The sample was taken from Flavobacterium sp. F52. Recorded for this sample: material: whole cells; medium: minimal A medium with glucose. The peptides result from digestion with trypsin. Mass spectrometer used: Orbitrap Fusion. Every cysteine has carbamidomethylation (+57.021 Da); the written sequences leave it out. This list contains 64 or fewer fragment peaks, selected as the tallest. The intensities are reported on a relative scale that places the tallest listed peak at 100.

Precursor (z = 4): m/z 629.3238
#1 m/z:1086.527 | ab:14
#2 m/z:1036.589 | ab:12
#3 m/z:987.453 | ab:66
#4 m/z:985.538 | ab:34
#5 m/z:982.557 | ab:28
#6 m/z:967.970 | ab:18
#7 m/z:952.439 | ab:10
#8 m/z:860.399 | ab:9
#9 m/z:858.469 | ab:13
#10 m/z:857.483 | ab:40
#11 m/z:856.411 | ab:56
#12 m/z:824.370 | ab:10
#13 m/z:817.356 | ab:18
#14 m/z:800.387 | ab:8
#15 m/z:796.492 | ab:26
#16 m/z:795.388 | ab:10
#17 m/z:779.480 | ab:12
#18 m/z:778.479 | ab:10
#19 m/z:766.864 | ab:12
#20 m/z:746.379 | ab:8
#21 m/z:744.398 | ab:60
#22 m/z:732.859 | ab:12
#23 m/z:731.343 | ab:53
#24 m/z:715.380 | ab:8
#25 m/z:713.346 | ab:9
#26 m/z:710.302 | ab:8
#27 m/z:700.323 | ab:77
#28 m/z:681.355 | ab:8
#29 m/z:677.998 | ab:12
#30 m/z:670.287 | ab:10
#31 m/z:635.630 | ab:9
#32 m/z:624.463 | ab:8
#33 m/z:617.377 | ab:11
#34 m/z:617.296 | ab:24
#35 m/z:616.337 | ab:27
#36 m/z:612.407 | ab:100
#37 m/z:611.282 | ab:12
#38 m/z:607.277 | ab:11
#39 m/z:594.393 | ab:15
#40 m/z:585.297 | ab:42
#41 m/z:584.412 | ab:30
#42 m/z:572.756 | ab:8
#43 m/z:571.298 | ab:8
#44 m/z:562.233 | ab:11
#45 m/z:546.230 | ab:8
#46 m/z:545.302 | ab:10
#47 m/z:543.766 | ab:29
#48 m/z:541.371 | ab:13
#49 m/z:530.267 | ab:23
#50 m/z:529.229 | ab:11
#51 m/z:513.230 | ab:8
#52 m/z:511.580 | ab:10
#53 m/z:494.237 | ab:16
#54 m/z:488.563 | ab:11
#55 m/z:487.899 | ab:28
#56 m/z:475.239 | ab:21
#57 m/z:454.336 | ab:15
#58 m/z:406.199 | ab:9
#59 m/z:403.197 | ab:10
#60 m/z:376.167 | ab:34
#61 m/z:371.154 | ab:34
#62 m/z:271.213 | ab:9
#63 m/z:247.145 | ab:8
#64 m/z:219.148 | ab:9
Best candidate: KVIISAPSADAPMFVMGVN(deam)HETAK, 0.99
Mods: deamidation on N19 | Elemental formula: C111H180N28O34S2 | Calculated monoisotopic mass: 2513.2658 Da | Mass error: +0.1 ppm | Order taken from the database: K1-I4, P7-S8, P12-M13, G17-V18, H20-K24
Peaks accounted for:
m/z 585.30: y5
m/z 700.32: y6
m/z 856.41: y8
m/z 987.45: y9
m/z 494.24: y9^2
m/z 1086.53: y10
m/z 543.77: y10^2
m/z 617.30: y11^2
m/z 731.34: y13^2
m/z 487.90: y13^3
m/z 766.86: y14^2
m/z 511.58: y14^3
m/z 824.37: y15^2
m/z 454.34: b4
m/z 541.37: b5
m/z 612.41: b6
m/z 796.49: b8
m/z 982.56: b10
m/z 594.39: b6-H2O
m/z 778.48: b8-H2O
m/z 584.41: a6
m/z 219.15: int. FV-CO
m/z 247.15: int. FV
m/z 371.15: int. PSAD
m/z 376.17: int. PMF
m/z 475.24: int. PMFV